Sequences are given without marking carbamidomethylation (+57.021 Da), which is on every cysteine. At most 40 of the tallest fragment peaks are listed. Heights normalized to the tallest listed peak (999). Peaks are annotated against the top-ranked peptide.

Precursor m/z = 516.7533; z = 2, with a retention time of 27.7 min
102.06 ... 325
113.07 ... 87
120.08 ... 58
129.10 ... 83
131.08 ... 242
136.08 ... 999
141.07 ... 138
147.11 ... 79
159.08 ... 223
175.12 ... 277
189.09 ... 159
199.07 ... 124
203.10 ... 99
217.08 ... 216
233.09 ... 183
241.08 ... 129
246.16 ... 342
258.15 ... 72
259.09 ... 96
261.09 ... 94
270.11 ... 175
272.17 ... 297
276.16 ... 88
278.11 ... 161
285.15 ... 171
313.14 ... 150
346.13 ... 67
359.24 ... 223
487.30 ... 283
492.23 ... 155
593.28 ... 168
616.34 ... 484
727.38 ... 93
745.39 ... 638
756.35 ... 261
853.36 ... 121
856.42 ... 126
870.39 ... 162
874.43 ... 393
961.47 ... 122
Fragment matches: 175.12 -> y1 +R; 246.16 -> y2 +A; 359.24 -> y3 +I; 487.30 -> y4 +Q; 616.34 -> y5 +E; 745.39 -> y6 +E; 874.43 -> y7 +Q[+0.9840]; 961.47 -> y8 +S; 159.08 -> b2 +AS; 727.38 -> y6-H2O; 856.42 -> y7-H2O; 141.07 -> b2-H2O; 270.11 -> b3-H2O; 131.08 -> a2; 189.09 -> SQ[+0.9840]-CO internal; 199.07 -> SQ[+0.9840]-H2O internal; 217.08 -> SQ[+0.9840] internal; 241.08 -> Q[+0.9840]E-H2O internal; 259.09 -> Q[+0.9840]E internal; 346.13 -> SQ[+0.9840]E internal; 102.06 -> Imm-E
Likeliest peptide: ASQ[+0.9840]EEQIAR
ID confidence: 99%
PTMs: deamidation on Q3
Chemical formula: C41H69N13O18
Matched intensity: 58%
Source protein: Periplakin (PPL, O60437)
Location: 1330-1338
Protein's organism: Homo sapiens
Neutral mass: 1031.492 Da
Order not fixed by the main ion series: none

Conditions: Source organism: Homo sapiens. Conditions of this sample: material: saliva; clinical group: healthy; fraction: 5. Protease used: trypsin. MS/MS fragmentation: HCD.